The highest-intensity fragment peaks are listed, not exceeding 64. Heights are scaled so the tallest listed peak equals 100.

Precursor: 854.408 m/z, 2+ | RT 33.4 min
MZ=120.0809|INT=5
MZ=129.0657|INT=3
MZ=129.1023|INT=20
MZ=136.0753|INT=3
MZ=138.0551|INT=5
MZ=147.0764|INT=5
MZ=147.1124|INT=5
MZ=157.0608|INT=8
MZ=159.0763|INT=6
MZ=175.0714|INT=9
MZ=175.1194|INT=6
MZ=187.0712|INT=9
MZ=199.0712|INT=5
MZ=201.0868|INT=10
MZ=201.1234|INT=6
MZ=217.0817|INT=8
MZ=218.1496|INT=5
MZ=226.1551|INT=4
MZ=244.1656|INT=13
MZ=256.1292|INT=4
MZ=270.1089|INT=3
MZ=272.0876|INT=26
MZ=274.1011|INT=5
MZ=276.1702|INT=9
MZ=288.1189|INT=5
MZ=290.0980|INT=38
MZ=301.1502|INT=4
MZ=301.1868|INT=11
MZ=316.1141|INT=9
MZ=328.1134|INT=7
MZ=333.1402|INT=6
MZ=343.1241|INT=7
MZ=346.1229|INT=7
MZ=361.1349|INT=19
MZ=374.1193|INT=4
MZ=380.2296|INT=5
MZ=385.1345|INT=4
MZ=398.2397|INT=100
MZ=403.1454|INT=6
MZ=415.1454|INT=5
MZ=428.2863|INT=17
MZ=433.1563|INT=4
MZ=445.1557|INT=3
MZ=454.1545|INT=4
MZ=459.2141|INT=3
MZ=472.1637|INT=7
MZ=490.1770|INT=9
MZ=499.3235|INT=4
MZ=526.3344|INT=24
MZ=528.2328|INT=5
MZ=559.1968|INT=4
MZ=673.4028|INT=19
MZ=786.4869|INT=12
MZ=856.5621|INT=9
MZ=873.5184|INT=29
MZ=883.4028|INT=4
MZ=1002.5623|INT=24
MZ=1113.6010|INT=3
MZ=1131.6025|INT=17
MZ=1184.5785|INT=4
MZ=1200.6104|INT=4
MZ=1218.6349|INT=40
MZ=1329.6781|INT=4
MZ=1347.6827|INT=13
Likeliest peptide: SSDAESEESLFKPGPK, 0.99
Formula: C73H114N18O29
Calculated mass: 1706.7999 Da
Share of listed intensity explained: 85%
Bonds covered: 14 of 15
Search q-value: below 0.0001
Precursor neutral mass: 1706.801 Da
Order taken from the database: none
Assigned peaks: 120.0809 -> Imm-F, 129.1023 -> y1-H2O, 147.0764 -> a2, 147.1124 -> y1, 157.0608 -> b2-H2O, 159.0763 -> internal DA-CO, 175.0714 -> b2, 187.0712 -> internal DA, 199.0712 -> internal ES-H2O, 201.0868 -> internal AE, 201.1234 -> internal SL, 217.0817 -> internal ES, 226.1551 -> y2-H2O, 244.1656 -> y2, 270.1089 -> internal AES-H2O, 272.0876 -> b3-H2O, 274.1011 -> internal SDA, 276.1702 -> internal FK, 288.1189 -> internal AES, 290.0980 -> b3, 301.1868 -> y3, 316.1141 -> internal DAE, 328.1134 -> internal ESE-H2O, 333.1402 -> a4, 343.1241 -> b4-H2O, 346.1229 -> internal ESE, 361.1349 -> b4, 380.2296 -> y4-H2O, 398.2397 -> y4, 403.1454 -> internal SDAE, 433.1563 -> internal SEES, 472.1637 -> b5-H2O, 490.1770 -> b5, 526.3344 -> y5, 559.1968 -> b6-H2O, 673.4028 -> y6, 786.4869 -> y7, 873.5184 -> y8, 1002.5623 -> y9, 1113.6010 -> y10-H2O, 1131.6025 -> y10, 1218.6349 -> y11, 1329.6781 -> y12-H2O, 1347.6827 -> y12

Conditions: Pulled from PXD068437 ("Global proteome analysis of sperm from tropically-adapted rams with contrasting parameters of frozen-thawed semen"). Organism of origin: Ovis aries. Proteins were cut into peptides with trypsin. Tandem mass spectra were obtained on Q Exactive Plus.